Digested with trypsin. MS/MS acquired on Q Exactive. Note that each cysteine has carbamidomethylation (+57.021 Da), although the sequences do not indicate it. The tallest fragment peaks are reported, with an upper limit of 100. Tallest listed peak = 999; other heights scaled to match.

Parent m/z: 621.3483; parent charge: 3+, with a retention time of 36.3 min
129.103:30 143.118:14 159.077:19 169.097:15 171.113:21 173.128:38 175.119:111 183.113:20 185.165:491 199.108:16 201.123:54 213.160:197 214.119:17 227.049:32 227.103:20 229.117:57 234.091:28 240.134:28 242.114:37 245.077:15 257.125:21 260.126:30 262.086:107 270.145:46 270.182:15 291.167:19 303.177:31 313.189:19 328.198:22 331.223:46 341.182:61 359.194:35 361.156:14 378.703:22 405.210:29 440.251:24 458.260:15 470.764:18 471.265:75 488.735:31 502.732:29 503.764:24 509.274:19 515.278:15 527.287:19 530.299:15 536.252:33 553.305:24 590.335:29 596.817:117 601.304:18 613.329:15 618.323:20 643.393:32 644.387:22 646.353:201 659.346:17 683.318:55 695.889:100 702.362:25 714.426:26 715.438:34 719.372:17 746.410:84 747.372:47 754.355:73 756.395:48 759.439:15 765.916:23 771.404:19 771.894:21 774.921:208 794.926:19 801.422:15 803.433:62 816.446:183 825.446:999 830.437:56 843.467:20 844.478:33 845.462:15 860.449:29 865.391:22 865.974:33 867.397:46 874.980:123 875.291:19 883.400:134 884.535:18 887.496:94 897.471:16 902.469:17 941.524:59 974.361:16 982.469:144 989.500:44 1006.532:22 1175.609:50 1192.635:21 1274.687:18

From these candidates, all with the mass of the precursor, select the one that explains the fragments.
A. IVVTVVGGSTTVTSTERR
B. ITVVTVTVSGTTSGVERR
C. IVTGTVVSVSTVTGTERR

Option C, IVTGTVVSVSTVTGTERR. Matched b and y ions by option: 6 for A, 6 for B and 17 for C.

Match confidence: 99%
Annotated peaks: 175.12 [y1 +R]; 331.22 [y2 +R]; 618.32 [y5 +GTE]; 719.37 [y6 +T]; 1006.53 [y9 +STV]; 503.76 [y9(2+)]; 553.31 [y10(2+) +V]; 1192.64 [y11 +S]; 596.82 [y11(2+)]; 646.35 [y12(2+) +V]; 695.89 [y13(2+) +V]; 746.41 [y14(2+) +T]; 774.92 [y15(2+) +G]; 825.45 [y16(2+) +T]; 874.98 [y17(2+) +V]; 213.16 [b2 +IV]; 844.48 [b17(2+)]; 601.30 [y5-NH3]; 702.36 [y6-NH3]; 801.42 [y7-NH3]; 902.47 [y8-NH3]; 989.50 [y9-NH3]; 1175.61 [y11-NH3]; 1274.69 [y12-NH3]; 765.92 [y15-H2O(2+)]; 816.45 [y16-H2O(2+)]; 865.97 [y17-H2O(2+)]; 185.17 [a2]; 159.08 [int TG]; 173.13 [int VT-CO]; 183.11 [int VT-H2O]; 201.12 [int VT]; 242.11 [int TGT-H2O]; 260.13 [int TGT]; 359.19 [int VTGT]
Further peaks fit a co-eluting peptide: TCVEAFMNSGK/2 at m/z 622.27, with 262.09 [b2]; 291.17 [y3]; 361.16 [b3]; 405.21 [y4]; 536.25 [y5]; 683.32 [y6]; 754.36 [y7]; 883.40 [y8]; 982.47 [y9]